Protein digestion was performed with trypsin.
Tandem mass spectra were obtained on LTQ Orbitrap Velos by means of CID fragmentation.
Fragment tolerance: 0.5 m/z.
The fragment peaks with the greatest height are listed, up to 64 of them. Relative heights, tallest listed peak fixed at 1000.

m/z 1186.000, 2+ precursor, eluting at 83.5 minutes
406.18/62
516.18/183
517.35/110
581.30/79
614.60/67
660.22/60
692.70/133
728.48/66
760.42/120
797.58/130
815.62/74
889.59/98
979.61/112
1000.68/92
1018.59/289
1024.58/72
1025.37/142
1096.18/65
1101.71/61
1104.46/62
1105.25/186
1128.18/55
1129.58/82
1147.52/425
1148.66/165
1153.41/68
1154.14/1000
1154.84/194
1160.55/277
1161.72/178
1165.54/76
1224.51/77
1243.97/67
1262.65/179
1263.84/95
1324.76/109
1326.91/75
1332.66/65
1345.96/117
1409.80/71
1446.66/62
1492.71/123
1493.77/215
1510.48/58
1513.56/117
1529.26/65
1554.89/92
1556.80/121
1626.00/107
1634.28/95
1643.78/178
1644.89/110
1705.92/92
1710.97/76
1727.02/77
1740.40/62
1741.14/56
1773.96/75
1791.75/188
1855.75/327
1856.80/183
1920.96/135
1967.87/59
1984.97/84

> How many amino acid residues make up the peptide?
It contains 19 residues.

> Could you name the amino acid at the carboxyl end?
Valine, V.

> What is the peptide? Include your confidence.
(-17.03)-QPDKEFSFM(+15.99)DEEEEDEIRV (99%)

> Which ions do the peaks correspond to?
1147.52 -> y9 | 1855.75 -> b15 | 1018.59 -> y8 | 1856.80 -> b15 iso1 | 1262.65 -> y10 | 1643.78 -> y13 | 1148.66 -> y9 iso1 | 1556.80 -> y12 | 760.42 -> y6 | 1644.89 -> y13 iso1 | 889.59 -> y7 | 1263.84 -> y10 iso1 | 1129.58 -> y9-H2O | 581.30 -> b5 | 1224.51 -> b10 | 815.62 -> b7 | 1024.58 -> y16++ | 1409.80 -> y11 | 728.48 -> b6 | 1967.87 -> b16-NH3

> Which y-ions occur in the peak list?
y6, y7, y8, y9, y10, y11, y12, y13 and y16.

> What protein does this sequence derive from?
Cdc42 effector protein 4 (CDC42EP4, Q9H3Q1), residues 338 to 356.